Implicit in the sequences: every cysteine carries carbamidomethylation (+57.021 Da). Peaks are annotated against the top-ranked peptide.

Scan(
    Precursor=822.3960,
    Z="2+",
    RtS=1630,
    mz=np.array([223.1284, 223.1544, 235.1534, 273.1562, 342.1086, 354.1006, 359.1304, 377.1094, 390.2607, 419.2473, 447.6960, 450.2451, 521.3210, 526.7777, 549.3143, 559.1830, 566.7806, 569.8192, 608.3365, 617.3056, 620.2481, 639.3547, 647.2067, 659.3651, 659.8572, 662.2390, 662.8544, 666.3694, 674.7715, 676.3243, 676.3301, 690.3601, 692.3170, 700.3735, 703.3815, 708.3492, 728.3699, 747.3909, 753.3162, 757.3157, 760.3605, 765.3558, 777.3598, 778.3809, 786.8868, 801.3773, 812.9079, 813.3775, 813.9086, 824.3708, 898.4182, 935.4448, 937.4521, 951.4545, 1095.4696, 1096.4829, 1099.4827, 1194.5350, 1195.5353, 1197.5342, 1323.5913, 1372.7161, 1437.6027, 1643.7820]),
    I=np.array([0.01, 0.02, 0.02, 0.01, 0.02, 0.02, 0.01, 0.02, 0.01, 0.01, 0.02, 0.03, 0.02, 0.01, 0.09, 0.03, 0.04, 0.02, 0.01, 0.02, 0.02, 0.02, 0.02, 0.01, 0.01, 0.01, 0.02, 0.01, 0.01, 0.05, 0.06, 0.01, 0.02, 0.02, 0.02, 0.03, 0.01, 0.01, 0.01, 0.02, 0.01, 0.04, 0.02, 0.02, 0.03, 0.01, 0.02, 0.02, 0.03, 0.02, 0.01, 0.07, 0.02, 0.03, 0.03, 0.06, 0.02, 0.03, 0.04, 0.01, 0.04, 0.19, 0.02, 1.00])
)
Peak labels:
419.2473,y3 +MLR
676.3243,y5 +PC
777.3598,y6 +T
935.4448,y8 +GT
1095.4696,y9 +C
1194.5350,y10 +V
786.8868,y13 2+ +HIQ
450.2451,b4
549.3143,b5 +V
760.3605,y6-NH3
692.3170,b6-NH3
521.3210,a5
813.3775,prec-H2O 2+
1643.7820,prec
1195.5353,y10 13C
Proposed sequence: AHIQVCGTTPCMLR
Match probability: 99%
Modifications: only the fixed ones
Elemental formula: C67H114N22O20S3
Error: +2.0 ppm
Matched intensity: 56%
Species: Brucella abortus
Residues whose order the peaks leave open: H2-Q4, G7-T8, P10-C11, M12-R14

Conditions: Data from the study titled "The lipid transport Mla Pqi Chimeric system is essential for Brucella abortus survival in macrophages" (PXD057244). The analysed material came from Brucella abortus. Sample conditions: material: cell lysate; extract: Strep-tag affinity pull-down of MpcA (MagStrep XT beads). Enzymatic digestion was performed using trypsin. Acquired on timsTOF Pro.